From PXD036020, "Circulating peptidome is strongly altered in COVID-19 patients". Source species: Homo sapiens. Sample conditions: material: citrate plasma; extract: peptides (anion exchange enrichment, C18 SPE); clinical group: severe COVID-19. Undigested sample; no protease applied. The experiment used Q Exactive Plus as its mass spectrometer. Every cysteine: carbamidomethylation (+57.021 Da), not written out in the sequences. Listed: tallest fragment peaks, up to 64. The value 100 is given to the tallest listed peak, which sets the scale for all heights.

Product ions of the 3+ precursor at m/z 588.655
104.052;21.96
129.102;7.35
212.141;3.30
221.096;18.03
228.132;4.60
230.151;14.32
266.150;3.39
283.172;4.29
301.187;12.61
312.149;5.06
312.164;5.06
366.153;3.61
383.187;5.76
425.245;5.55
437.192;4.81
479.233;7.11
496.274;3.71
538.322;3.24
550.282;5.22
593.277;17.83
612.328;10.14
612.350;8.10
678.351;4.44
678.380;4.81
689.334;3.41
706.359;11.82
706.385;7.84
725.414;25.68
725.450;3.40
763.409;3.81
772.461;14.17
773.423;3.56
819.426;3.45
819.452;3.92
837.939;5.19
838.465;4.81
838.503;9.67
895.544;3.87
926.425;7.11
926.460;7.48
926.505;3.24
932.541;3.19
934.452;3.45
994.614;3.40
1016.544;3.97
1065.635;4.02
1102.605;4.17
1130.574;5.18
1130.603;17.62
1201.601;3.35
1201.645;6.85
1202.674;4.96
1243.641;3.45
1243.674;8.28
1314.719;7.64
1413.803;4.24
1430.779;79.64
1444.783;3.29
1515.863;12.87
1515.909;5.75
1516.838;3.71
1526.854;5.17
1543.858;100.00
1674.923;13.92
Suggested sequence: TKAPVDLLGVAHNNLMA
Estimated confidence: firm
Molecular formula: C77H130N22O23S
Calculated monoisotopic mass: 1762.9400 Da
Matched intensity: 68%
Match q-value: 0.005
From protein: Complement C4-A (C4A, P0C0L4)
Protein positions: 1203-1219
Protein's organism: Homo sapiens
Measured neutral mass: 1762.943 Da
Peak labels:
221.096: y2
926.460: y9
230.151: b2
301.187: b3
612.328: b6
725.414: b7
838.503: b8
895.544: b9
994.614: b10
1065.635: b11
1202.674: b12
1430.779: b14
1543.858: b15
772.461: b15^2
1674.923: b16
837.939: b16^2
1516.838: y15-H2O
212.141: b2-H2O
283.172: b3-H2O
1413.803: b14-NH3
1526.854: b15-NH3
763.409: b15-H2O^2
1515.863: a15
228.132: int. NL
366.153: int. HNN
383.187: int. APVD
425.245: int. PVDL
437.192: int. AHNN
479.233: int. HNNL
538.322: int. PVDLL
104.052: M immonium